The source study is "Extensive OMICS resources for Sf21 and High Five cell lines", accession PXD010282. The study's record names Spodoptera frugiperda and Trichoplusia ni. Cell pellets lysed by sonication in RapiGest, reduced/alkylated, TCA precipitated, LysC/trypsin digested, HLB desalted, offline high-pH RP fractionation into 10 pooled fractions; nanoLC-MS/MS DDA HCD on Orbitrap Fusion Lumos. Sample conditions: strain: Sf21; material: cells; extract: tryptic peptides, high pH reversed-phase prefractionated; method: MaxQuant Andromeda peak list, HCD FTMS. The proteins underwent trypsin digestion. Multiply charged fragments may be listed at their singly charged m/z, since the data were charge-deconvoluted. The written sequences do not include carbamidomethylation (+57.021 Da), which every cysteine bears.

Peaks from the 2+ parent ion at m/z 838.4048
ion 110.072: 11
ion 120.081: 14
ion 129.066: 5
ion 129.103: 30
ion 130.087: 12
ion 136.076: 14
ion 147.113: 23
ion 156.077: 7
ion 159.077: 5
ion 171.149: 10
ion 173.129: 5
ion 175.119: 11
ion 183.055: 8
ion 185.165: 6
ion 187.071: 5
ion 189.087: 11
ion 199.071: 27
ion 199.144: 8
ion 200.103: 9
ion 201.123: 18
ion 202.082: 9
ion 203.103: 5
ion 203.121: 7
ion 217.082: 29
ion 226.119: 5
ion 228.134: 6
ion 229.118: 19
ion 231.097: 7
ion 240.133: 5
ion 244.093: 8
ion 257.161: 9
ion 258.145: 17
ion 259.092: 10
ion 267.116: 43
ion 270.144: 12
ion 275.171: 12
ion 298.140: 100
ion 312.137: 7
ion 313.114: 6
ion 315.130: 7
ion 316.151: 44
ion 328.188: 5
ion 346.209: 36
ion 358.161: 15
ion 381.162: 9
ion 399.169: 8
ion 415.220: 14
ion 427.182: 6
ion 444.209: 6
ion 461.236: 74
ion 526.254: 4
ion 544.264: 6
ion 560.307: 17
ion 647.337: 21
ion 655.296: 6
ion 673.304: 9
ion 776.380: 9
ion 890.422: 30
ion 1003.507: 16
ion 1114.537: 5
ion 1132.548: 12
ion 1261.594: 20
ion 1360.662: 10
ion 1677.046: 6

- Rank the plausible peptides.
  DTVVEEINESVN(deam)AQK
Estimated probability: 99%
Also possible: none in contention

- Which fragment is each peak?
  129.103 is y1-18 | 130.087 is y1-17 | 147.113 is y1 | 159.077 is int(N(deam)A-28) | 171.149 is int(VV-28) | 173.129 is int(TV-28) | 187.071 is int(N(deam)A) | 189.087 is a2 | 199.071 is b2-18 | 199.144 is int(VV) | 200.103 is int(AQ) | 201.123 is int(TV) | 217.082 is b2 | 228.134 is int(IN) | 229.118 is int(VE) | 231.097 is int(EE-28) | 244.093 is int(NE) | 257.161 is y2-18 | 258.145 is y2-17 | 259.092 is int(EE) | 275.171 is y2 | 298.140 is b3-18 | 315.130 is int(N(deam)AQ) | 316.151 is b3 | 328.188 is int(VVE) | 346.209 is y3 | 358.161 is int(VEE) | 415.220 is b4 | 444.209 is y4-17 | 461.236 is y4 | 526.254 is b5-18 | 544.264 is b5 | 560.307 is y5 | 647.337 is y6 | 655.296 is b6-18 | 673.304 is b6 | 776.380 is y7 | 890.422 is y8 | 1003.507 is y9 | 1114.537 is y10-18 | 1132.548 is y10 | 1261.594 is y11 | 1360.662 is y12

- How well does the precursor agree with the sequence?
  m/z (calc) = 838.4047; error = +0.1 ppm.